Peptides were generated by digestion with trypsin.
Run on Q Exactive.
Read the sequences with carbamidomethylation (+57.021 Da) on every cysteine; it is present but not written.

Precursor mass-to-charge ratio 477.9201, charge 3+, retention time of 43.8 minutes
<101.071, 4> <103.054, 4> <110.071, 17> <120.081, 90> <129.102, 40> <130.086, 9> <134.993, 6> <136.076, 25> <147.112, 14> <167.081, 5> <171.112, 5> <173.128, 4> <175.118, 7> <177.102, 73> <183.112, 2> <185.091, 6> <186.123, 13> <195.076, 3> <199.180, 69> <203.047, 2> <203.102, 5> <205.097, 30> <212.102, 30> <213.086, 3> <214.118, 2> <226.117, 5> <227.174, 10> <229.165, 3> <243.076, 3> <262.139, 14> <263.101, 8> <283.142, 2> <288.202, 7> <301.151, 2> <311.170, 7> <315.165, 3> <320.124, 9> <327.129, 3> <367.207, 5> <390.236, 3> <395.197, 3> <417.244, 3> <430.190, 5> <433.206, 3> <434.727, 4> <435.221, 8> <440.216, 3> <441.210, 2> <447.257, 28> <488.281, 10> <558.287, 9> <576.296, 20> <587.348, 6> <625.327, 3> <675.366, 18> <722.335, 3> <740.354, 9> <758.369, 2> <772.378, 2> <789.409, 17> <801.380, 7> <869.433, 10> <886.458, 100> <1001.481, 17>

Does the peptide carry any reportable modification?
No, nothing to report.

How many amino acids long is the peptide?
The peptide has 13 residues.

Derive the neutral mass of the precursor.
1430.738 Da, the result of (m/z minus 1.00728) times 3.

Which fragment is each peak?
y1 at 147.112, y2 at 262.139, y3 at 390.236, y4 at 447.257, y5 at 576.296, y6 at 675.366, y7 at 789.409, y8 at 886.458, y9 at 1001.481, b2 at 227.174, y1-H2O at 129.102, y1-NH3 at 130.086, y5-H2O at 558.287, y7-NH3 at 772.378, y8-NH3 at 869.433, y8-H2O²⁺ at 434.727, y8-NH3²⁺ at 435.221, b6-H2O at 625.327, b7-NH3 at 740.354, a2 at 199.180, internal-IG at 171.112, internal-GF-CO at 177.102, internal-DP-CO at 185.091, internal-GK at 186.123, internal-GF at 205.097, internal-PN at 212.102, internal-DP at 213.086, internal-NV at 214.118, internal-FD at 263.101, internal-GKD at 301.151, internal-PNV at 311.170, internal-EGK at 315.165, internal-GFD at 320.124, internal-DPN at 327.129, internal-EGKD at 430.190, internal-IGFD at 433.206, internal-PNVE at 440.216, Imm-F at 120.081

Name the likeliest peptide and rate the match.
IIGFDPNVEGKDK - 99%

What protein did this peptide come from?
2',3'-cyclic-nucleotide 2'-phosphodiesterase/3'-nucleotidase (HMPREF9195_00555, A0AA87TFS9, Treponema medium), residues 591 to 603.

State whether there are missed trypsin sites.
1 missed: after K11.